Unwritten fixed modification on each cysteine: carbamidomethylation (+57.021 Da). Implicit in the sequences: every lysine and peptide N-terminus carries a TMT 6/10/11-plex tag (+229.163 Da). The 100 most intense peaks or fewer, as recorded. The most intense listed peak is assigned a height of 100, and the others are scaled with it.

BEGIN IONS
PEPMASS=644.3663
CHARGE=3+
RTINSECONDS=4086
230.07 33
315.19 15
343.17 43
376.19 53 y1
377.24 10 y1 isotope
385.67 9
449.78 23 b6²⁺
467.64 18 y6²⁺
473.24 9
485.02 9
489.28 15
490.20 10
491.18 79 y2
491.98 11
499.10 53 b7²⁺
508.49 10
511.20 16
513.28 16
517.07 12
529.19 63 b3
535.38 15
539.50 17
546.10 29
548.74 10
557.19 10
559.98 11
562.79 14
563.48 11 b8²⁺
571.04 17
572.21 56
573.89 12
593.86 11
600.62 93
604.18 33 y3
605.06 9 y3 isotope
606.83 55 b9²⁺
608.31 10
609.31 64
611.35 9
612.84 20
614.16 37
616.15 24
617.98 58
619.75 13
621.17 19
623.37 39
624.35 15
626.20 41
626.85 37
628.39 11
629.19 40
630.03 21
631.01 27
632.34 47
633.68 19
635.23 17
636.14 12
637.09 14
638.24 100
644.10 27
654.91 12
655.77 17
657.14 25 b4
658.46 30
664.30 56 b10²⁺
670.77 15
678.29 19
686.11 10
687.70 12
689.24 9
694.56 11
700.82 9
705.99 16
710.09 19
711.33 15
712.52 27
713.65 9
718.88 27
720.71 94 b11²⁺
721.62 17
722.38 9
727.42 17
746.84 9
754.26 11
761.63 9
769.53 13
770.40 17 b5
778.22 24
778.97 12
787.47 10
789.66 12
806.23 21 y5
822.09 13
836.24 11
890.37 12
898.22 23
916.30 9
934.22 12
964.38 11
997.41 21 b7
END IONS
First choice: DLAQLQVQSDLDK [99%]
Molecular formula: C78[13C]8H145N19[15N]2O28 | Calculated mass: 1930.0777 Da | Mass error: -0.3 ppm | Matched intensity: 27% | Backbone bonds with an ion: 10 of 12 | Source protein: Rootletin (Crocc, Q8CJ40) | Species: Mus musculus | Measured neutral mass: 1930.077 Da

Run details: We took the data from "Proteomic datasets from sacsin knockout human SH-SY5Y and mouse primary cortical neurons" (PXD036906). The sample comes from Mus musculus. Proteins were subjected to digestion with trypsin. Fragmentation mode: CID. Fragment masses are of low resolution, good to about 0.5 m/z.